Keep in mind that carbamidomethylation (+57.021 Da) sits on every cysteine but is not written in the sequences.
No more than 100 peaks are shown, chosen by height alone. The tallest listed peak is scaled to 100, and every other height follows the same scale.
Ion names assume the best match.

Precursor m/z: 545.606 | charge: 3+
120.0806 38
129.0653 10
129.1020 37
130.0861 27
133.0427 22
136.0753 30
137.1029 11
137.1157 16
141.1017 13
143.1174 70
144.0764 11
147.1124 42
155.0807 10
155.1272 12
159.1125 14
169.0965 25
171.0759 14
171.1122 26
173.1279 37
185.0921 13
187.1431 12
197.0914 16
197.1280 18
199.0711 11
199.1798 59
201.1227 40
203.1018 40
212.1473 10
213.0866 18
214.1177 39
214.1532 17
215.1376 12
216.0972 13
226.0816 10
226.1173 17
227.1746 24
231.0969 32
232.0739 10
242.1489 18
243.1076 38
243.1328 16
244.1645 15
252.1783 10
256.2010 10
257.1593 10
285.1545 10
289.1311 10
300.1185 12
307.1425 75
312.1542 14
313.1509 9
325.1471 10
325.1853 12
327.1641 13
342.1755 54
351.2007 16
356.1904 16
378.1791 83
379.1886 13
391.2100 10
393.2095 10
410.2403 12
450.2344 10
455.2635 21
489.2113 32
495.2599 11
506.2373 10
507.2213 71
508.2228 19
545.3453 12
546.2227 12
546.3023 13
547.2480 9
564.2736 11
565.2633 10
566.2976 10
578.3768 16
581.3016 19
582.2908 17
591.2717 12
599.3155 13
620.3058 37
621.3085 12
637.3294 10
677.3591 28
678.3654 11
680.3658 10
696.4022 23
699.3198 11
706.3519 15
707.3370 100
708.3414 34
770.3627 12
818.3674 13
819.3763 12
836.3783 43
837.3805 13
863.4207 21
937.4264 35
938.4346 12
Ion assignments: 147.11 y1 +K, 307.14 y2 +C, 378.18 y3 +A, 507.22 y4 +Q(deam), 620.31 y5 +L, 707.34 y6 +S, 836.38 y7 +E, 937.43 y8 +T, 214.12 b2 +VN, 342.18 b3 +Q, 455.26 b4 +I, 599.32 b6 +GS, 129.10 y1-18, 130.09 y1-17, 289.13 y2-18, 489.21 y4-18, 818.37 y7-18, 197.09 b2-17, 325.15 b3-17, 495.26 b5-17, 581.30 b6-18, 582.29 b6-17, 680.37 b7-18, 356.19 int NQI, 133.04 imm. C(cam), 508.22 y4 iso1, 621.31 y5 iso1, 708.34 y6 iso1, 819.38 y7-18 iso1, 837.38 y7 iso1, 938.43 y8 iso1
Peptide candidates: {"VNQIGSVTESLQ(deam)ACK": "70%", "VNQIGSVTESIQ(deam)ACK": "30%"}
Measured neutral mass: 1633.796 Da

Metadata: Source species: Homo sapiens. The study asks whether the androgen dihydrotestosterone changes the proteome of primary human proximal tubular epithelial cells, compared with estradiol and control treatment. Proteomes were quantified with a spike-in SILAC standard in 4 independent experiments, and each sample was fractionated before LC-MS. Experimental condition: material: primary proximal tubular epithelial cells; method: SILAC spike-in (heavy reference), Q Exactive. Spectra were acquired by HCD fragmentation.